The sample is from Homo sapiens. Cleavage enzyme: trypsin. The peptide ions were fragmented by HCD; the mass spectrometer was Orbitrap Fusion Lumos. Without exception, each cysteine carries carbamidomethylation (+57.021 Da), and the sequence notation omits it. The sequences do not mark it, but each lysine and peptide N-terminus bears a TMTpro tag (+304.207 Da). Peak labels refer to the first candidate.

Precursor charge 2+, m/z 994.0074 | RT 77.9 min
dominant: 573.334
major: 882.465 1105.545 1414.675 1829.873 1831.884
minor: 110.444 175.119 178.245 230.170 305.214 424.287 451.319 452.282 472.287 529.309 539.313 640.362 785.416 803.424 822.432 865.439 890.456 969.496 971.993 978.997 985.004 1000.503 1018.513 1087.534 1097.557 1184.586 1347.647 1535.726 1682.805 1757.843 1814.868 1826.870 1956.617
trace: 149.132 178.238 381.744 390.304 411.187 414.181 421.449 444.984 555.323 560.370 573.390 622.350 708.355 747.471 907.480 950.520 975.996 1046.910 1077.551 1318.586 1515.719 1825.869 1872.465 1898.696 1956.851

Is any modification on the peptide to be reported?
The answer is no.

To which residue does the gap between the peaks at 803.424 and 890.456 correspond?
Observed difference: 87.032. Matching residue: serine (S). Residue mass: 87.032.

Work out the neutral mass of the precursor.
Subtract 1.00728 from the m/z and multiply the result by 2: 1986.000 Da.

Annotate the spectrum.
175.119 (y(1) +R), 472.287 (y(4) +PSL), 573.334 (y(5) +T), 785.416 (y(7) +PD), 882.465 (y(8) +P), 969.496 (y(9) +S), 1097.557 (y(10) +Q), 1184.586 (y(11) +S), 1347.647 (y(12) +Y), 1535.726 (y(14) +ST), 452.282 (b(1) +F), 539.313 (b(2) +S), 640.362 (b(3) +T), 803.424 (b(4) +Y), 890.456 (b(5) +S), 1018.513 (b(6) +Q), 1105.545 (b(7) +S), 1414.675 (b(10) +PPD), 1515.719 (b(11) +T), 555.323 (y(5)-H2O), 865.439 (y(8)-NH3), 622.350 (b(3)-H2O), 1000.503 (b(6)-H2O), 1087.534 (b(7)-H2O), 424.287 (a(1)), 1077.551 (a(7)), 985.004 (prec-H2O 2+), 411.187 (int. PPDT), 305.214 (intact tag)

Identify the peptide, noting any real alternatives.
  FSTYSQSPPDTPSLR	99%

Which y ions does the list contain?
y1, y4, y5, y7, y8, y9, y10, y11, y12 and y14.

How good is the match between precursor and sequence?
The m/z should be 994.0082 in theory, so the error is -0.8 ppm.

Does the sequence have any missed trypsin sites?
There are none.